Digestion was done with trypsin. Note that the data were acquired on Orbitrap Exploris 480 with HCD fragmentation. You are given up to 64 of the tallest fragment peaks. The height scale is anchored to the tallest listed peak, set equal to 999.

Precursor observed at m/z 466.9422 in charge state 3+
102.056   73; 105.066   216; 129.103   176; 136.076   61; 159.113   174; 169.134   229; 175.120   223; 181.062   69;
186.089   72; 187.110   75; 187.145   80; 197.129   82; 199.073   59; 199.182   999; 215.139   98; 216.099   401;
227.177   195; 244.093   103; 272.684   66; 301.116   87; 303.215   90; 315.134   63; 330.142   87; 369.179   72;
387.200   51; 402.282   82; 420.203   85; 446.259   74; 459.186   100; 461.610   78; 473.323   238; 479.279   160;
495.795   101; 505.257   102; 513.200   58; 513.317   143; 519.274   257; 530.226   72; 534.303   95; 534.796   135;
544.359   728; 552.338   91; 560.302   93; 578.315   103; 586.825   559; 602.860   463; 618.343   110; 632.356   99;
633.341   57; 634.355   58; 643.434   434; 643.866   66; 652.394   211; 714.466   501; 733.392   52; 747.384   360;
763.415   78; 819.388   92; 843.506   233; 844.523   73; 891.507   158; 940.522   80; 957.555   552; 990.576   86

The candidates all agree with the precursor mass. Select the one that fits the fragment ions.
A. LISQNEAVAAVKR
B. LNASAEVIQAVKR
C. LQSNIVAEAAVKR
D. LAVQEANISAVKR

Option A: LISQNEAVAAVKR. b and y ions matched: 13 for A, 5 for B, 7 for C and 4 for D.

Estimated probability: 0.99
Identified fragments:
E immonium: 102.056
y1: 175.120
a2: 199.182
internal SQ: 216.099
b2: 227.177
internal NE: 244.093
y5²⁺: 272.684
y2: 303.215
internal NEA: 315.134
internal SQN: 330.142
y3: 402.282
internal SQNE: 459.186
y4: 473.323
y9²⁺: 479.279
y10-H2O²⁺: 534.303
y10-NH3²⁺: 534.796
y5: 544.359
y11-NH3²⁺: 578.315
y11²⁺: 586.825
y12-H2O²⁺: 634.355
y6: 643.434
y7: 714.466
y8: 843.506
y9-NH3: 940.522
y9: 957.555
Likely co-fragmented peptide: ANDIVNMR, charge 2, m/z 466.74; its peaks: b2 186.089, b3 301.116, y3 420.203, y4 519.274, y5 632.356, y6 747.384